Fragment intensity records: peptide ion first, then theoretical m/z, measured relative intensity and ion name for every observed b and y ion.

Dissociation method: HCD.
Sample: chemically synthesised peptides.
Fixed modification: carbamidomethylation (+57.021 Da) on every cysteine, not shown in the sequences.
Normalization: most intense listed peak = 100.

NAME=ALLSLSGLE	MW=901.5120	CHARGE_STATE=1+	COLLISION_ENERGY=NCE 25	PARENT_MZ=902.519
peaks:
x=148.060 y=6.1 = y1+
x=185.128 y=13.3 = b2+
x=261.145 y=14.3 = y2+
x=298.213 y=23.5 = b3+
x=318.166 y=8.2 = y3+
x=385.245 y=70.4 = b4+
x=405.198 y=29.6 = y4+
x=498.329 y=43.9 = b5+
x=518.282 y=34.7 = y5+
x=585.361 y=42.8 = b6+
x=605.314 y=40.8 = y6+
x=642.382 y=100.0 = b7+
x=718.398 y=31.6 = y7+
x=755.466 y=88.8 = b8+
$$$$

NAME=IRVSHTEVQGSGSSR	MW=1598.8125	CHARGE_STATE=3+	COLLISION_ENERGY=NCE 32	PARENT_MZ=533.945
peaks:
x=175.119 y=4.0 = y1+
x=247.122 y=1.0 = y5++
x=262.151 y=3.0 = y2+
x=270.192 y=2.0 = b2+
x=297.180 y=21.0 = b5++
x=339.662 y=2.0 = y7++
x=347.703 y=37.0 = b6++
x=349.183 y=3.0 = y3+
x=406.204 y=13.0 = y4+
x=412.225 y=98.0 = b7++
x=456.293 y=7.0 = b4+
x=461.759 y=26.0 = b8++
x=493.237 y=16.0 = y5+
x=525.788 y=14.0 = b9++
x=550.258 y=100.0 = y6+
x=554.299 y=4.0 = b10++
x=572.771 y=1.0 = y11++
x=593.352 y=30.0 = b5+
x=665.821 y=1.0 = y13++
x=678.317 y=73.0 = y7+
x=694.399 y=5.0 = b6+
x=777.385 y=42.0 = y8+
x=823.442 y=23.0 = b7+
x=906.428 y=16.0 = y9+
x=922.510 y=12.0 = b8+
x=1007.475 y=5.0 = y10+
$$$$

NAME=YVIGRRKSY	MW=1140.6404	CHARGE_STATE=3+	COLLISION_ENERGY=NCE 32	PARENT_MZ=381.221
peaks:
x=182.081 y=4.0 = y1+
x=263.139 y=3.0 = b2+
x=269.113 y=3.0 = y2+
x=383.720 y=5.0 = y6++
x=440.262 y=80.0 = y7++
x=480.791 y=4.0 = b8++
x=489.796 y=100.0 = y8++
x=553.309 y=2.0 = y4+
$$$$

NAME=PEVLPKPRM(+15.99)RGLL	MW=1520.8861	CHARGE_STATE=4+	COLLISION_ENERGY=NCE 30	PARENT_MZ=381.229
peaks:
x=132.102 y=10.9 = y1+
x=227.103 y=81.8 = b2+
x=326.171 y=100.0 = b3+
x=332.705 y=3.6 = b6++
x=361.887 y=16.4 = y9+++
x=381.226 y=45.5 = y6++
x=399.581 y=5.5 = y10+++
x=429.753 y=98.2 = y7++
x=439.255 y=27.3 = b4+
x=458.309 y=1.8 = y4+
x=464.271 y=1.8 = b12+++
x=475.618 y=1.8 = y12+++
x=493.800 y=16.4 = y8++
x=536.308 y=7.3 = b5+
x=542.326 y=100.0 = y9++
x=598.868 y=21.8 = y10++
x=648.403 y=3.6 = y11++
$$$$

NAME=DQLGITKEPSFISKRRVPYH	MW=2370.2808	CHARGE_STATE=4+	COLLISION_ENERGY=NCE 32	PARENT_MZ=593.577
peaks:
x=156.077 y=16.0 = y1+
x=244.093 y=91.0 = b2+
x=357.177 y=7.0 = b3+
x=414.198 y=5.0 = b4+
x=416.193 y=2.0 = y3+
x=496.281 y=19.0 = y12+++
x=521.799 y=2.0 = y8++
x=527.282 y=2.0 = b5+
x=539.295 y=1.0 = y13+++
x=578.341 y=4.0 = y9++
x=581.993 y=9.0 = y14+++
x=615.676 y=24.0 = y15+++
x=628.330 y=1.0 = b6+
x=651.875 y=8.0 = y10++
x=653.371 y=9.0 = y16+++
x=672.378 y=91.0 = y17+++
x=695.391 y=15.0 = y11++
x=710.072 y=79.0 = y18+++
x=739.411 y=1.0 = b19+++
x=743.917 y=100.0 = y12++
x=756.425 y=3.0 = b7+
x=808.439 y=45.0 = y13++
x=872.486 y=19.0 = y14++
x=885.468 y=2.0 = b8+
x=923.010 y=29.0 = y15++
$$$$

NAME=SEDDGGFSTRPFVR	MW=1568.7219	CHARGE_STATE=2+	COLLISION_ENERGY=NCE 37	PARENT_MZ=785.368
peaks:
x=175.119 y=49.0 = y1+
x=217.082 y=17.0 = b2+
x=274.187 y=4.0 = y2+
x=332.109 y=5.0 = b3+
x=431.748 y=3.0 = y7++
x=447.136 y=1.0 = b4+
x=518.309 y=38.0 = y4+
x=533.793 y=3.0 = y9++
x=561.179 y=2.0 = b6+
x=562.304 y=100.0 = y10++
x=619.817 y=41.0 = y11++
x=677.331 y=17.0 = y12++
x=862.489 y=2.0 = y7+
x=1052.428 y=4.0 = b10+
x=1066.579 y=2.0 = y9+
x=1296.549 y=2.0 = b12+
x=1395.618 y=2.0 = b13+
$$$$

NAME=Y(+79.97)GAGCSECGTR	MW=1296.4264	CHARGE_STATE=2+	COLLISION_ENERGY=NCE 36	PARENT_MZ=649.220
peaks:
x=175.119 y=13.0 = y1+
x=276.167 y=5.0 = y2+
x=301.058 y=64.0 = b2+
x=333.188 y=23.0 = y3+
x=372.096 y=21.0 = b3+
x=429.117 y=6.0 = b4+
x=435.166 y=8.0 = y7++
x=463.676 y=2.0 = y8++
x=493.219 y=40.0 = y4+
x=499.195 y=2.0 = y9++
x=589.148 y=1.0 = b5+
x=622.261 y=25.0 = y5+
x=709.293 y=81.0 = y6+
x=869.324 y=37.0 = y7+
x=926.345 y=100.0 = y8+
x=997.383 y=14.0 = y9+
x=1054.404 y=10.0 = y10+
$$$$

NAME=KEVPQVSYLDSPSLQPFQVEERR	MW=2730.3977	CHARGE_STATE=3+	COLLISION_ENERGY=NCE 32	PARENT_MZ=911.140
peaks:
x=166.114 y=2.0 = y2++
x=175.119 y=19.0 = y1+
x=258.145 y=11.0 = b2+
x=331.220 y=8.0 = y2+
x=357.213 y=35.0 = b3+
x=460.263 y=4.0 = y3+
x=530.780 y=7.0 = y8++
x=582.325 y=5.0 = b5+
x=594.810 y=2.0 = y9++
x=743.394 y=6.0 = y12++
x=786.910 y=55.0 = y13++
x=844.424 y=6.0 = y14++
x=900.966 y=5.0 = y15++
x=982.497 y=4.0 = y16++
x=1026.013 y=18.0 = y17++
x=1060.553 y=5.0 = y8+
x=1075.547 y=10.0 = y18++
x=1188.103 y=33.0 = y20++
x=1188.612 y=100.0 = y9+
$$$$

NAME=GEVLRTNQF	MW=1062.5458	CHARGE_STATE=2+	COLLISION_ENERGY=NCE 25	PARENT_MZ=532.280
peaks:
x=166.086 y=83.0 = y1+
x=187.071 y=98.0 = b2+
x=286.140 y=59.0 = b3+
x=294.145 y=22.0 = y2+
x=385.711 y=13.0 = b7++
x=399.224 y=13.0 = b4+
x=439.248 y=26.0 = y7++
x=449.741 y=52.0 = b8++
x=509.235 y=13.0 = y4+
x=555.325 y=48.0 = b5+
x=656.373 y=20.0 = b6+
x=665.337 y=56.0 = y5+
x=770.416 y=56.0 = b7+
x=778.421 y=100.0 = y6+
x=877.489 y=84.0 = y7+
x=898.474 y=71.0 = b8+
$$$$

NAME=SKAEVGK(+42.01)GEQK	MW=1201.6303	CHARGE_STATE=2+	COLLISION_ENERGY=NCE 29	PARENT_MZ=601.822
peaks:
x=147.113 y=8.0 = y1+
x=216.134 y=46.0 = b2+
x=258.145 y=7.0 = b5++
x=275.171 y=9.0 = y2+
x=287.171 y=13.0 = b3+
x=394.219 y=1.0 = y7++
x=404.214 y=2.0 = y3+
x=416.214 y=13.0 = b4+
x=461.235 y=17.0 = y4+
x=494.259 y=1.0 = y9++
x=515.282 y=15.0 = b5+
x=558.306 y=15.0 = y10++
x=572.304 y=2.0 = b6+
x=631.341 y=6.0 = y5+
x=688.362 y=59.0 = y6+
x=742.409 y=8.0 = b7+
x=787.431 y=38.0 = y7+
x=799.431 y=2.0 = b8+
x=916.473 y=35.0 = y8+
x=928.473 y=11.0 = b9+
x=987.511 y=100.0 = y9+
x=1056.532 y=6.0 = b10+
$$$$

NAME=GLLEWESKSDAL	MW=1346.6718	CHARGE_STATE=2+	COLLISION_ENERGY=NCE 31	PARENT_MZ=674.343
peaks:
x=132.102 y=30.0 = y1+
x=171.113 y=49.0 = b2+
x=203.139 y=20.0 = y2+
x=284.197 y=57.0 = b3+
x=413.239 y=21.0 = b4+
x=468.227 y=5.0 = y8++
x=533.293 y=23.0 = y5+
x=599.319 y=6.0 = b5+
x=620.325 y=70.0 = y6+
x=728.361 y=7.0 = b6+
x=749.368 y=58.0 = y7+
x=815.393 y=8.0 = b7+
x=935.447 y=100.0 = y8+
x=1064.490 y=42.0 = y9+
x=1145.547 y=16.0 = b10+
x=1177.573 y=10.0 = y10+
x=1216.584 y=8.0 = b11+
$$$$

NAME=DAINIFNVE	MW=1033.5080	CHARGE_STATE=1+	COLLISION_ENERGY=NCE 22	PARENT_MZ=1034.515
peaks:
x=247.129 y=2.0 = y2+
x=300.155 y=3.0 = b3+
x=414.198 y=25.0 = b4+
x=508.240 y=15.0 = y4+
x=527.282 y=43.0 = b5+
x=621.324 y=6.0 = y5+
x=674.351 y=24.0 = b6+
x=735.367 y=8.0 = y6+
x=788.394 y=21.0 = b7+
x=848.451 y=3.0 = y7+
x=887.462 y=100.0 = b8+
$$$$